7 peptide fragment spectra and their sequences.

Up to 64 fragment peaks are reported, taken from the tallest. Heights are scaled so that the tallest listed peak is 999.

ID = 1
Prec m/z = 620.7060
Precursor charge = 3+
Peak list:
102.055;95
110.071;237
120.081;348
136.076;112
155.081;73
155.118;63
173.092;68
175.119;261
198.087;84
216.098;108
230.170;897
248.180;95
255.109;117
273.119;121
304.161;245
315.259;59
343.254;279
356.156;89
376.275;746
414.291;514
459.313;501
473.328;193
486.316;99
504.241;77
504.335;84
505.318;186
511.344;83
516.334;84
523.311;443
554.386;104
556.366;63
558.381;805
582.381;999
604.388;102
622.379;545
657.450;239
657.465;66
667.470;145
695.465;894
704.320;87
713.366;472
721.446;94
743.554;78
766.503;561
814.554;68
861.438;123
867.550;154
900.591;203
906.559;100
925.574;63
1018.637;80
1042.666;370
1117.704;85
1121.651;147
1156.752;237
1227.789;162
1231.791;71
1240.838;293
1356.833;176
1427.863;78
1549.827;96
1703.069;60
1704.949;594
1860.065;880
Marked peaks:
y1: 376.275
y2: 523.311
y3: 622.379
y4: 721.446
b1: 343.254
b2: 414.291
b3: 511.344
b4: 582.381
b5: 695.465
b6: 766.503
b7: 867.550
y2-64: 459.313
y3-64: 558.381
y4-64: 657.450
b8-18: 906.559
b10-18: 1121.651
a1: 315.259
a4: 554.386
a5: 667.470
internal TGN-18: 255.109
internal TGN: 273.119
intact tag: 230.170
ID: [TMT6plex]-LAPALATGNTVVM[Oxidation]K[TMT6plex]
Match confidence: very high
Monoisotopic mass: 1859.0956 Da
Share of listed intensity explained: 55%
From protein: Aldehyde dehydrogenase X, mitochondrial (ALDH1B1, P30837)
Observed mass: 1859.096 Da
Order not fixed by the main ion series: G8-T10

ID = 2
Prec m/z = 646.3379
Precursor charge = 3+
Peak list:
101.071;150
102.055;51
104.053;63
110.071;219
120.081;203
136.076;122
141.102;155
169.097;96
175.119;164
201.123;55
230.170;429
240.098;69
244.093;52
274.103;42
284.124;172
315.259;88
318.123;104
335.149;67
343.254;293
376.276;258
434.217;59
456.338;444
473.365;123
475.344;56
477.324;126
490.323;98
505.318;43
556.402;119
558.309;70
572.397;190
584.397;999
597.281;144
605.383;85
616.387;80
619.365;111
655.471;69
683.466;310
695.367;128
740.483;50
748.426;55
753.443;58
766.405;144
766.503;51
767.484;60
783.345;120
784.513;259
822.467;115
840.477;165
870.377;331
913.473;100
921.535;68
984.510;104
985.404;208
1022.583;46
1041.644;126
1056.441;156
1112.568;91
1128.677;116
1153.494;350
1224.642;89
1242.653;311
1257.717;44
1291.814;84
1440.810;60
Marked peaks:
y1: 175.119
y2: 335.149
y3: 434.217
y4: 597.281
y6: 783.345
y7: 870.377
y8: 985.404
y9: 1056.441
y10: 1153.494
b1: 343.254
b2: 456.338
b3: 584.397
b4: 683.466
b5: 784.513
y2-17: 318.123
b5-18: 766.503
b5-17: 767.484
a1: 315.259
a3: 556.402
a4: 655.471
internal PA-28: 141.102
internal PA: 169.097
internal VT: 201.123
internal ADS: 274.103
internal PAD: 284.124
Imm-Q: 101.071
Imm-E: 102.055
Imm-Y: 136.076
intact tag: 230.170
ID: [TMT6plex]-LLQVTPADSGEYVC[Carbamidomethyl]R
Match confidence: very high
Monoisotopic mass: 1935.9927 Da
Share of listed intensity explained: 60%
From protein: Basement membrane-specific heparan sulfate proteoglycan core protein (HSPG2, P98160)
Observed mass: 1935.992 Da
Order not fixed by the main ion series: G10-E11

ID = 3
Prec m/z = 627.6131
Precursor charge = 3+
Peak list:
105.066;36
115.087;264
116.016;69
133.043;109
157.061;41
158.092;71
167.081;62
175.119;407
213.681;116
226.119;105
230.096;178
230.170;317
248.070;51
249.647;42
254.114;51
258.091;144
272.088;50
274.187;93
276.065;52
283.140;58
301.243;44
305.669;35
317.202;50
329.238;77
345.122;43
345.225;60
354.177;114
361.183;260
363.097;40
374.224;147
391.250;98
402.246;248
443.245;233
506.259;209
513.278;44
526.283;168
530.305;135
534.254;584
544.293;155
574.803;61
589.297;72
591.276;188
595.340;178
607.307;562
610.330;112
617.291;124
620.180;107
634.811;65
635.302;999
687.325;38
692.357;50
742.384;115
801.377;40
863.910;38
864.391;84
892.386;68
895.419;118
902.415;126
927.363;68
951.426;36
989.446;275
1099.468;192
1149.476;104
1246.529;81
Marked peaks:
y1: 175.119
y2: 274.187
y3: 345.225
y4: 402.246
y5: 530.305
y7: 742.384
y8: 902.415
y9: 989.446
y10: 1149.476
y11: 1246.529
b1: 317.202
b2: 374.224
b3: 534.254
b4: 635.302
b6: 892.386
y1-17: 158.092
y5-17: 513.278
y6-17: 610.330
y6-17^2+: 305.669
b4-18: 617.291
a3: 506.259
a4: 607.307
a6: 864.391
internal PQ: 226.119
internal PC[Carbamidomethyl]-28: 230.096
internal C[Carbamidomethyl]S: 248.070
internal PC[Carbamidomethyl]: 258.091
internal C[Carbamidomethyl]D: 276.065
internal PQG: 283.140
internal PC[Carbamidomethyl]S: 345.122
internal PQGA: 354.177
internal SC[Carbamidomethyl]D: 363.097
internal PC[Carbamidomethyl]SC[Carbamidomethyl]D: 620.180
Imm-C(cam): 133.043
intact tag: 230.170
ID: [TMT6plex]-SGC[Carbamidomethyl]TPC[Carbamidomethyl]SC[Carbamidomethyl]DPQGAVR
Match confidence: very high
Monoisotopic mass: 1879.8178 Da
Share of listed intensity explained: 68%
From protein: Agrin (AGRN, O00468)
Observed mass: 1879.817 Da
Order not fixed by the main ion series: D9-P10

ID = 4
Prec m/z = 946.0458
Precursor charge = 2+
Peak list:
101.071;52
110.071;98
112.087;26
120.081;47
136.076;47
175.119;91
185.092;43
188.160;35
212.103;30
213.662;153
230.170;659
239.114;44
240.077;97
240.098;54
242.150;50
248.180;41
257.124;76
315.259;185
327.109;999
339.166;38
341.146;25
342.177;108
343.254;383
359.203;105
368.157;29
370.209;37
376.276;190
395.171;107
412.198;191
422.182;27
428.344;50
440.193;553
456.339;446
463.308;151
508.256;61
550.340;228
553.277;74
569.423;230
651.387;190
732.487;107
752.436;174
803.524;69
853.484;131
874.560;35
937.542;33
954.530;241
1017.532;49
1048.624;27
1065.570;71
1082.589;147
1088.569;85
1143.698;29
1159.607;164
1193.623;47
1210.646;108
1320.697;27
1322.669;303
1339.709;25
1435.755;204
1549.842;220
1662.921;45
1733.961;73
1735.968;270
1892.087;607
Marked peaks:
y1: 175.119
y3: 359.203
y10: 1017.532
y11: 1088.569
y12: 1159.607
y13: 1322.669
y14: 1435.755
b1: 343.254
b2: 456.339
b3: 569.423
b4: 732.487
b5: 803.524
b6: 874.560
b8: 1048.624
y3-17: 342.177
b9-18: 1143.698
a1: 315.259
a2: 428.344
Imm-Q: 101.071
Imm-R-17: 112.087
Imm-Y: 136.076
intact tag: 230.170
ID: [TMT6plex]-LLIYAASSLQSGVPSR
Match confidence: very high
Monoisotopic mass: 1890.0778 Da
Share of listed intensity explained: 37%
Observed mass: 1890.077 Da
Order not fixed by the main ion series: L9-V13, P14-S15

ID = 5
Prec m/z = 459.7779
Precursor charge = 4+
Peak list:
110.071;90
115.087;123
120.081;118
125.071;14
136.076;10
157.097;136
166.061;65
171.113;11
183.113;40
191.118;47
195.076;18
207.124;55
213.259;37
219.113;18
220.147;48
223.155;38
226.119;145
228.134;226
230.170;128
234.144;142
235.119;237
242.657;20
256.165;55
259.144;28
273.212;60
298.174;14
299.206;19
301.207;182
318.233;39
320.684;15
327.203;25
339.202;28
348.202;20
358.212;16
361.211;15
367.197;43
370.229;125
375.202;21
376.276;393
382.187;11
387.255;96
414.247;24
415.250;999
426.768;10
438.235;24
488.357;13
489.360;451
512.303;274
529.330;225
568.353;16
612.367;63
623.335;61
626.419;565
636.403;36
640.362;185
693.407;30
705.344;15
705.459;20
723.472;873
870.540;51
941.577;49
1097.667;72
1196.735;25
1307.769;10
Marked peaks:
y1: 376.276
y2: 489.360
y3: 626.419
y4: 723.472
y5: 870.540
y6: 941.577
y8: 1097.667
y9: 1196.735
b1: 301.207
b2: 415.250
b3: 512.303
b4: 640.362
y4-18: 705.459
y10-17: 1307.769
b4-17: 623.335
a1: 273.212
a2: 387.255
a4: 612.367
internal VG: 157.097
internal VA: 171.113
internal AF-28: 191.118
internal PH-28: 207.124
internal AF: 219.113
internal PQ: 226.119
internal QV: 228.134
internal PH: 235.119
internal VGV: 256.165
internal VGVA: 327.203
internal PHI: 348.202
internal GVAF: 375.202
internal FPH: 382.187
Imm-H: 110.071
Imm-F: 120.081
intact tag: 230.170
ID: [TMT6plex]-ANPQVGVAFPHIK[TMT6plex]
Match confidence: very high
Monoisotopic mass: 1835.0823 Da
Share of listed intensity explained: 82%
From protein: X-ray repair cross-complementing protein 5 (XRCC5, P13010)
Observed mass: 1835.082 Da
Order not fixed by the main ion series: G6-V7

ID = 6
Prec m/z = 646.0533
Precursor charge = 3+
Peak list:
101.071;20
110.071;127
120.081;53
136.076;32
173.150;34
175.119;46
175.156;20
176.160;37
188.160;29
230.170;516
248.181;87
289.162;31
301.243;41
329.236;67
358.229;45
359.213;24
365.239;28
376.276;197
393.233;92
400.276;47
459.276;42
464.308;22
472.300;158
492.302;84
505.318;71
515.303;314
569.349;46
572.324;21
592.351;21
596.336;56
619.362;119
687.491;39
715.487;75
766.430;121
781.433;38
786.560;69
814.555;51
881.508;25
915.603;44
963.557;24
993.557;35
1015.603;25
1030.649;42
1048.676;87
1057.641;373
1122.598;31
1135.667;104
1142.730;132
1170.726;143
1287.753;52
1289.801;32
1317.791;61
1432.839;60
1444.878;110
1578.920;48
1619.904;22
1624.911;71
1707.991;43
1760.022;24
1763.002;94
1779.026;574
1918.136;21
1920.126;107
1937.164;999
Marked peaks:
y1: 376.276
y2: 505.318
y3: 619.362
y4: 766.430
y6: 993.557
y7: 1122.598
y9: 1578.920
b1: 358.229
b2: 715.487
b3: 814.555
b4^2+: 472.300
b5: 1057.641
b6: 1170.726
b7: 1317.791
a2: 687.491
a3: 786.560
a6: 1142.730
a7: 1289.801
Imm-Q: 101.071
Imm-F: 120.081
intact tag: 230.170
ID: [TMT6plex]-QK[TMT6plex]VENLFNEK[TMT6plex]
Match confidence: very high
Monoisotopic mass: 1935.1398 Da
Share of listed intensity explained: 38%
From protein: General transcription factor II-I (GTF2I, P78347)
Observed mass: 1935.138 Da
Order not fixed by the main ion series: none

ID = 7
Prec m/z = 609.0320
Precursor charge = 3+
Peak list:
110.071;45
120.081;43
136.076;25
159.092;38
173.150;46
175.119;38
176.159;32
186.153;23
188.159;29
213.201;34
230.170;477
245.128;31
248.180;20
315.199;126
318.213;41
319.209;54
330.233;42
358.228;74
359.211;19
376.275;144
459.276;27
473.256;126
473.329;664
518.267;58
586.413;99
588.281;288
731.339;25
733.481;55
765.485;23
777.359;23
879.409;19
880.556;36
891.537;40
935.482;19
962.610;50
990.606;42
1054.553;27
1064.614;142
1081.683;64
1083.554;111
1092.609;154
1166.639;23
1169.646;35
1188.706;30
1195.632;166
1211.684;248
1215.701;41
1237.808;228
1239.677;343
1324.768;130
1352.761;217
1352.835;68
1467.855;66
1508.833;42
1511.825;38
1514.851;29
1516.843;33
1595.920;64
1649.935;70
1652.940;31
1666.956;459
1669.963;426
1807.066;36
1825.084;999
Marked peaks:
y1: 376.275
y2: 473.329
y3: 586.413
y4: 733.481
y5: 880.556
y6: 1237.808
y7: 1352.835
y8: 1467.855
b1: 358.228
b2: 473.256
b3: 588.281
b5: 1092.609
b6: 1239.677
b7: 1352.761
a1: 330.233
a5: 1064.614
a6: 1211.684
a7: 1324.768
prec: 1825.084
internal K[TMT6plex]FFL: 765.485
Imm-F: 120.081
intact tag: 230.170
ID: [TMT6plex]-QDDK[TMT6plex]FFLPK[TMT6plex]
Match confidence: very high
Monoisotopic mass: 1824.0754 Da
Share of listed intensity explained: 64%
From protein: Insulin-degrading enzyme (IDE, P14735)
Observed mass: 1824.074 Da
Order not fixed by the main ion series: none

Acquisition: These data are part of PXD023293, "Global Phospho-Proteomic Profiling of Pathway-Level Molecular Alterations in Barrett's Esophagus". The sample is from Homo sapiens. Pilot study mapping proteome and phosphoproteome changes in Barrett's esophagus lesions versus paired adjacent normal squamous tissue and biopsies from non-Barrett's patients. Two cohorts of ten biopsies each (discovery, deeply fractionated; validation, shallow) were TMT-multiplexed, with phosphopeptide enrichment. Proteins were cut into peptides with trypsin. Instrument for these spectra: Q Exactive HF-X. Note that fragments of known charge are reported as if singly charged.